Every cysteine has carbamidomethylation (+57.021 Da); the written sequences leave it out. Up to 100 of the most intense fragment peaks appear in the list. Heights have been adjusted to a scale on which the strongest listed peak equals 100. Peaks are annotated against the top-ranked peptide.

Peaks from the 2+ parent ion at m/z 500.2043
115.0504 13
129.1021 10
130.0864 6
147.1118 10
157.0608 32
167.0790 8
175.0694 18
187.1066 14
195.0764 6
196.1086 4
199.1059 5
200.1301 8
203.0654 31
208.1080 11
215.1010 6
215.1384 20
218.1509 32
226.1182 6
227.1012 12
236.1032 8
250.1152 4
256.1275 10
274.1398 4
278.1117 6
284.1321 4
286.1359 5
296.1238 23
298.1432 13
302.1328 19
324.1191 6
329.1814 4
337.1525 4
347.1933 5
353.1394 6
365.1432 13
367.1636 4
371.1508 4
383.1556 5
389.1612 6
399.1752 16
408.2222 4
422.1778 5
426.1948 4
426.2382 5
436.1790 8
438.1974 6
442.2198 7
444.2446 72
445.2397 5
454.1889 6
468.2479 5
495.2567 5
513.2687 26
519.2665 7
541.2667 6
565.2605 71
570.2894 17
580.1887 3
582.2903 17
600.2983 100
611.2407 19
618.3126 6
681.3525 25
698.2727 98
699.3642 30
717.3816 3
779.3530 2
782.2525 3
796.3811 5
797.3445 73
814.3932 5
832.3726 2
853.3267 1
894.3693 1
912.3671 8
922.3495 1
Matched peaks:
* 147.1118 = y1 +K
* 218.1509 = y2 +A
* 347.1933 = y3 +E
* 444.2446 = y4 +P
* 611.2407 = y5 +S[Phospho]
* 698.2727 = y6 +S
* 797.3445 = y7 +V
* 399.1752 = y7++
* 912.3671 = y8 +D
* 203.0654 = b2 +SD
* 302.1328 = b3 +V
* 389.1612 = b4 +S
* 782.2525 = b7 +S[Phospho]PE
* 129.1021 = y1-H2O
* 130.0864 = y1-NH3
* 329.1814 = y3-H2O
* 426.2382 = y4-H2O
* 513.2687 = y5-H3PO4
* 600.2983 = y6-H3PO4
* 699.3642 = y7-H3PO4
* 814.3932 = y8-H3PO4
* 894.3693 = y8-H2O
* 371.1508 = b4-H2O
* 175.0694 = a2
* 274.1398 = a3
* 187.1066 = internal VS
* 199.1059 = internal PE-CO
* 215.1010 = internal DV
* 227.1012 = internal PE
Possible sequences: {"SDVSS[Phospho]PEAK": 0.99}
Formula: C37H63N10O20P
Mass error: -1.7 ppm
Bond coverage: 8 of 8
Measured neutral mass: 998.394 Da
Order taken from the database: none

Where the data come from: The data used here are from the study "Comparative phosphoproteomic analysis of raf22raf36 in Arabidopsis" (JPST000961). Taxonomy: Arabidopsis thaliana. Phosphopeptide-enriched protein digests from Arabidopsis plants analysed by LC-MS/MS on a TripleTOF 5600. Enzymatic digestion was performed using trypsin. The mass spectrometer used for acquisition was TripleTOF 5600.